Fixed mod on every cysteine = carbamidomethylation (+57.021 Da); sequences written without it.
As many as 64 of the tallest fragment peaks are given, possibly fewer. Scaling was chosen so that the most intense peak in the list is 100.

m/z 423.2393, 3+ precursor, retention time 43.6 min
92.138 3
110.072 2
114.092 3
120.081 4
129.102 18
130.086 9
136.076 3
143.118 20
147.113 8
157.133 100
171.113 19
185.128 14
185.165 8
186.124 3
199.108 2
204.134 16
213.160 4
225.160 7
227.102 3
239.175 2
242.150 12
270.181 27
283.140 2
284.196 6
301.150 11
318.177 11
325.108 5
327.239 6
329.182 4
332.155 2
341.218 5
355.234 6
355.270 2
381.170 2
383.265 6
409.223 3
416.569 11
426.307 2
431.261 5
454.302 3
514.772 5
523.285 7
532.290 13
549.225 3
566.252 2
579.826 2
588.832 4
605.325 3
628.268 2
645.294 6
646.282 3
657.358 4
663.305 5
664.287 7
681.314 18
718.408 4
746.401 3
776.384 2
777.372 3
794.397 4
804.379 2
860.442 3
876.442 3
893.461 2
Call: IAVFVSQ(+0.98)FDLK (30%); IAVFVSQFDLK with an M+1 precursor (15%)
The extra dalton could be deamidation or an isotope peak.
Identified fragments under the best match:
m/z 120.08: immonium F
m/z 129.10: y1-H2O
m/z 130.09: y1-NH3
m/z 147.11: y1
m/z 157.13: a2
m/z 185.13: b2
m/z 284.20: b3
m/z 318.18: int(AVF)
m/z 431.26: b4
m/z 718.41: a7
m/z 746.40: b7
m/z 876.44: b8-NH3
m/z 893.46: b8

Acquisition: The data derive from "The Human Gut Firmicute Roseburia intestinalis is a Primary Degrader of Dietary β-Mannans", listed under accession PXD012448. Sampled organism(s): Roseburia intestinalis L1-82. The study asks how the gut Firmicute Roseburia intestinalis degrades dietary β-mannans. Cultures grown on YCFA with glucose or acetylated galactoglucomannan (AcGGM) as sole carbon source were compared by label-free proteomics of gel-fractionated proteins. Sample conditions: strain: L1-82; genome: PRJNA30005; medium: YCFA with 0.5% glucose; time: mid-exponential phase. Proteolysis: trypsin. Spectra were acquired by HCD fragmentation; the instrument was Q Exactive.